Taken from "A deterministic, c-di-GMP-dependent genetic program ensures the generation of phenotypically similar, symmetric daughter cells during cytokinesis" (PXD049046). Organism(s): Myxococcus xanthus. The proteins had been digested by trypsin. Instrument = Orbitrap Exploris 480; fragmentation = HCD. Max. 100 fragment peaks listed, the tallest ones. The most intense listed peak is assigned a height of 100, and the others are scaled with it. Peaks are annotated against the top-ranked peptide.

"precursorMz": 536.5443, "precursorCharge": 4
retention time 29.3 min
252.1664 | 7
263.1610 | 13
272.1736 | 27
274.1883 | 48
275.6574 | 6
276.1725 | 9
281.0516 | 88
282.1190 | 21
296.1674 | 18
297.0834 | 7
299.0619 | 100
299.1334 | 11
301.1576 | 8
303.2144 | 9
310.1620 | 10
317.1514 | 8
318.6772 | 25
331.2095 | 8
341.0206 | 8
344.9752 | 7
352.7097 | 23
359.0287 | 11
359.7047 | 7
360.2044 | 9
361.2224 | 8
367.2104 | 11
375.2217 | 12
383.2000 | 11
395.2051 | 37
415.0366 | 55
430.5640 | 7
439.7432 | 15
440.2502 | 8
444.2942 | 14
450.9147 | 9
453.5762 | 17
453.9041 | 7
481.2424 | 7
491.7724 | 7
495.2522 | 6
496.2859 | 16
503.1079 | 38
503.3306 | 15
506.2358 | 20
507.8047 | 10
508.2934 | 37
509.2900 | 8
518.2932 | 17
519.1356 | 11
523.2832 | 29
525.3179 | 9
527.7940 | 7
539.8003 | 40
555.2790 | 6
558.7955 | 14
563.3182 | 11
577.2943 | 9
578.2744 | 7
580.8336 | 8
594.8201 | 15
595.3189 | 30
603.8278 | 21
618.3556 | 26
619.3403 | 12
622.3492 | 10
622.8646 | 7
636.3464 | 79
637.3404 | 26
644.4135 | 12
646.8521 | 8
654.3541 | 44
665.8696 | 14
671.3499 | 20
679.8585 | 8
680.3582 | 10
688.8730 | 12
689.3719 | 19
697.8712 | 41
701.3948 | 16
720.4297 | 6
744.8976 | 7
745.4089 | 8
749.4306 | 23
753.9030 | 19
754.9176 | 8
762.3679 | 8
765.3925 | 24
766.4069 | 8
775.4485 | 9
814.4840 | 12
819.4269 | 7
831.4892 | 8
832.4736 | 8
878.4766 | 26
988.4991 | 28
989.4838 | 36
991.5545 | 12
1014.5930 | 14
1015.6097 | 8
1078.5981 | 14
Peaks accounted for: 303.2144 [y2] | 503.3306 [y4] | 252.1664 [y4^2] | 618.3556 [y5] | 765.3925 [y6] | 383.2000 [y6^2] | 878.4766 [y7] | 439.7432 [y7^2] | 991.5545 [y8] | 496.2859 [y8^2] | 1078.5981 [y9] | 539.8003 [y9^2] | 360.2044 [y9^3] | 603.8278 [y10^2] | 654.3541 [y11^2] | 697.8712 [y12^2] | 282.1190 [b3] | 395.2051 [b4] | 508.2934 [b5] | 636.3464 [b6] | 318.6772 [b6^2] | 749.4306 [b7] | 375.2217 [b7^2] | 701.3948 [y6-CH4SO] | 814.4840 [y7-CH4SO] | 1014.5930 [y9-CH4SO] | 507.8047 [y9-CH4SO^2] | 594.8201 [y10-H2O^2] | 595.3189 [y10-NH3^2] | 665.8696 [y12-CH4SO^2] | 688.8730 [y12-H2O^2] | 745.4089 [y13-H2O^2] | 310.1620 [b6-NH3^2] | 819.4269 [b8-NH3] | 367.2104 [a4] | 689.3719 [y12-H2O^2 M+1]
Plausible peptides:
1) SGHIIQLSTQSLLM[Oxidation]DSIRK - 99%
Molecular formula: C91H159N27O30S
Observed mass: 2142.148 Da
Probably mixed in: APQRPAPIMTVLGVR, charge 3, m/z 535.98; its peaks: 274.1883 [y2] | 331.2095 [y3] | 444.2942 [y4] | 644.4135 [y6] | 775.4485 [y7] | 831.4892 [b8]